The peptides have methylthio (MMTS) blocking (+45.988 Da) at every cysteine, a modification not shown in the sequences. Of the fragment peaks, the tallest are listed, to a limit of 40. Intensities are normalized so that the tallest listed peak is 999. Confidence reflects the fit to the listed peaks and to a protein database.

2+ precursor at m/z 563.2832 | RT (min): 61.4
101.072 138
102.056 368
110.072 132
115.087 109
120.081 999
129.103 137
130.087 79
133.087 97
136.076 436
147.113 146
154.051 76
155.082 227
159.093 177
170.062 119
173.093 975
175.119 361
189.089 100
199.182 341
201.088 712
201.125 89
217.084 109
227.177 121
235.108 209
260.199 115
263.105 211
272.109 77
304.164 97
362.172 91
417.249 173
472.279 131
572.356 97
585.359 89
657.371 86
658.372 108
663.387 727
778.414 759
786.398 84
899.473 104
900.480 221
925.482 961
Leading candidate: AEFDVFLER - 99%
Theoretical neutral mass: 1124.5502 Da; Precursor error: +1.4 ppm; Matched intensity: 64%; Bond coverage: 6 of 8; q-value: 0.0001; From protein: Exocyst complex component SEC6 (SEC6, P32844); Position in protein: 440-448; Measured neutral mass: 1124.552 Da; Order taken from the database: A1-E2, V5-F6
Interpreted peaks:
101.072 138 unknown
102.056 368 Imm-E
110.072 132 unknown
115.087 109 unknown
120.081 999 Imm-F
129.103 137 unknown
130.087 79 unknown
133.087 97 unknown
136.076 436 unknown
147.113 146 unknown
154.051 76 unknown
155.082 227 unknown
159.093 177 unknown
170.062 119 unknown
173.093 975 a2
175.119 361 y1
189.089 100 unknown
199.182 341 unknown
201.088 712 b2
201.125 89 unknown
217.084 109 unknown
227.177 121 unknown
235.108 209 int. FD-CO
260.199 115 unknown
263.105 211 int. FD
272.109 77 unknown
304.164 97 y2
362.172 91 int. FDV
417.249 173 y3
472.279 131 unknown
572.356 97 unknown
585.359 89 unknown
657.371 86 unknown
658.372 108 unknown
663.387 727 y5
778.414 759 y6
786.398 84 unknown
899.473 104 unknown
900.480 221 unknown
925.482 961 y7

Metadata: Species: Saccharomyces cerevisiae. Conditions of this sample: material: mitochondria; method: Orbitrap Exploris 480, DDA positive mode. The proteins were cleaved with trypsin.